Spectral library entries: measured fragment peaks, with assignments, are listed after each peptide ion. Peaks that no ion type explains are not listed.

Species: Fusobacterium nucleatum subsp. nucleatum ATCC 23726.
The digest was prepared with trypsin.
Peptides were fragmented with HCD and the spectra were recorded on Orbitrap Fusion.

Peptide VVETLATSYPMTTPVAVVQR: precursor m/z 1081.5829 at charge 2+
171.150 : 0.10 = a2
175.119 : 0.07 = y1
199.145 : 0.12 = b2
260.125 : 0.05 = int ATS
280.166 : 0.06 = int TPV-H2O
298.177 : 0.09 = int TPV
312.156 : 0.08 = int VET-H2O
328.188 : 0.08 = b3
330.167 : 0.06 = int VET
402.247 : 0.06 = y3
411.225 : 0.08 = b4-H2O
429.236 : 0.06 = b4
768.475 : 0.15 = y7
869.522 : 0.06 = y8
970.570 : 0.05 = y9
1198.664 : 1.00 = y11
1361.729 : 0.21 = y12
1448.760 : 0.19 = y13
1549.808 : 0.16 = y14
1620.849 : 0.16 = y15
Confidence: high

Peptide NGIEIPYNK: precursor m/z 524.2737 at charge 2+
102.055 : 0.12 = imm E
129.102 : 0.88 = y1-H2O
130.086 : 0.23 = y1-NH3
136.076 : 0.47 = imm Y
144.077 : 0.13 = a2
147.113 : 0.43 = y1
172.072 : 0.45 = b2
261.156 : 0.37 = y2
285.156 : 0.25 = b3
375.167 : 0.20 = int PYN
521.273 : 1.00 = y4
634.357 : 0.14 = y5
Confidence: fairly high

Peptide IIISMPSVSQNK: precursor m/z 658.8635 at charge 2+
129.102 : 0.11 = y1-H2O
147.113 : 0.11 = y1
173.129 : 0.04 = int IS-CO
183.113 : 0.04 = int IS-H2O
185.092 : 0.06 = int PS
199.181 : 1.00 = a2
201.124 : 0.12 = int IS
227.176 : 0.61 = b2
244.130 : 0.05 = y2-NH3
261.156 : 0.09 = y2
296.198 : 0.10 = int IIS-H2O
314.154 : 0.11 = int ISM-H2O
314.208 : 0.05 = int IIS
332.164 : 0.05 = int ISM
340.260 : 0.05 = b3
371.199 : 0.05 = y7-H2O^2
372.189 : 0.06 = y3-NH3
380.204 : 0.05 = y7^2
389.216 : 0.06 = y3
409.282 : 0.09 = b4-H2O
427.292 : 0.05 = b4
476.247 : 0.28 = y4
499.253 : 0.06 = int PSVSQ
575.316 : 0.07 = y5
613.294 : 0.04 = int PSVSQN
662.348 : 0.09 = y6
741.391 : 0.06 = y7-H2O
742.379 : 0.07 = y7-NH3
759.401 : 0.66 = y7
890.442 : 0.09 = y8
977.473 : 0.18 = y9
1090.557 : 0.16 = y10
Confidence: high

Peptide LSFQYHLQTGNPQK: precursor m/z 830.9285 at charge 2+
147.113 : 0.48 = y1
173.129 : 0.20 = a2
201.124 : 0.31 = b2
257.161 : 0.49 = y2-H2O
258.145 : 0.91 = y2-NH3
275.172 : 0.73 = y2
330.182 : 0.21 = b3-H2O
363.167 : 0.18 = int SFQ
372.225 : 1.00 = y3
644.338 : 0.22 = y6
748.378 : 0.25 = a6
755.372 : 0.18 = y7-NH3
772.396 : 0.22 = y7
776.374 : 0.51 = b6
861.464 : 0.15 = a7
885.480 : 0.35 = y8
889.459 : 0.30 = b7
1017.515 : 0.17 = b8
1022.538 : 0.38 = y9
1185.603 : 0.19 = y10
1289.633 : 0.29 = b11
Confidence: high